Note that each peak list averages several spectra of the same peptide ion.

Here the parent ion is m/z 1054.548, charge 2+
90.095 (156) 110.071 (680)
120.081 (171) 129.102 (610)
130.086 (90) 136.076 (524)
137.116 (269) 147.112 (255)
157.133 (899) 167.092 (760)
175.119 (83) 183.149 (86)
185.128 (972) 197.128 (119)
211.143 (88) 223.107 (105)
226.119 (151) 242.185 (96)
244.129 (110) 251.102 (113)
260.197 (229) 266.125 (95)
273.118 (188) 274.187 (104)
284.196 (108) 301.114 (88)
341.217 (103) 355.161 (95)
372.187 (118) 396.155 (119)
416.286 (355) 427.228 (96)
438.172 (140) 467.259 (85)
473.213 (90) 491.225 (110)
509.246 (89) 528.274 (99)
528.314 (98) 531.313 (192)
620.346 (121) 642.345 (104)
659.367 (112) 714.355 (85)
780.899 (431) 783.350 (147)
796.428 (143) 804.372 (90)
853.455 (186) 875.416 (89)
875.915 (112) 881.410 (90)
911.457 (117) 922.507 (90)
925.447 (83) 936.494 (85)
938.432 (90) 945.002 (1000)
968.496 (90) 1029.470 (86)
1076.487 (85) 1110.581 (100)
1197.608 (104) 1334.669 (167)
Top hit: AIVGSGAFAHSSGIH[+57.0215]QDGVLK
Assignment confidence: near certain, 98%
Competing matches: none found
Mods: carbamidomethylation on H15
Chemical formula: C92H146N28O29
Calculated mass: 2107.0811 Da
Matched intensity: 52%
Taxon: Escherichia coli
Matched peaks:
147.11 → y1
260.20 → y2
416.29 → y4
531.31 → y5
659.37 → y6
853.46 → y7
1110.58 → y10
1197.61 → y11
1334.67 → y12
185.13 → b2
284.20 → b3
341.22 → b4
911.46 → b10
875.42 → b18++
129.10 → y1-H2O
130.09 → y1-NH3
242.19 → y2-H2O
642.35 → y6-NH3
875.92 → y17-NH3++
467.26 → b6-H2O
157.13 → a2
226.12 → int. VGS-H2O
244.13 → int. VGS
273.12 → int. GSGA
301.11 → int. QDG
438.17 → int. H[+57.0215]QD
110.07 → Imm-H
120.08 → Imm-F

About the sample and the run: Species sampled: Escherichia coli. Fragmentation mode: HCD.